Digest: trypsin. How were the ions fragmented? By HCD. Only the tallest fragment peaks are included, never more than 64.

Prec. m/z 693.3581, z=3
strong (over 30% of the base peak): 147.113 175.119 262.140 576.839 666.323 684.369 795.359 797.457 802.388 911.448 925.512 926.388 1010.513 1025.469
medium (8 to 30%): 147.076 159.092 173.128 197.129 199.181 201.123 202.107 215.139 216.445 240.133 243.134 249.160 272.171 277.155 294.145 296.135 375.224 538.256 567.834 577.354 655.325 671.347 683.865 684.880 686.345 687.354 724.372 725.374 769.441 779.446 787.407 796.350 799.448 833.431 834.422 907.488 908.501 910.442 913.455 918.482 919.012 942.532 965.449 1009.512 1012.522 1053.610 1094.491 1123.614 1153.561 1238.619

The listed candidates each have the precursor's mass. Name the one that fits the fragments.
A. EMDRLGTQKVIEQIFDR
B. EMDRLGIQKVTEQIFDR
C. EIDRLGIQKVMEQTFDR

Option C.

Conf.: 0.90
Peak assignments: 175.12 (y1), 215.14 (a2), 243.13 (b2), 538.26 (y4), 567.83 (b10-H2O²⁺), 576.84 (b10²⁺), 666.32 (y5), 684.37 (b6), 687.35 (prec-H2O³⁺), 779.45 (b7-H2O), 795.36 (y6), 797.46 (b7), 907.49 (b8-H2O), 908.50 (b8-NH3), 918.48 (y15²⁺), 925.51 (b8), 926.39 (y7), 1025.47 (y8), 1053.61 (b9), 1153.56 (y9)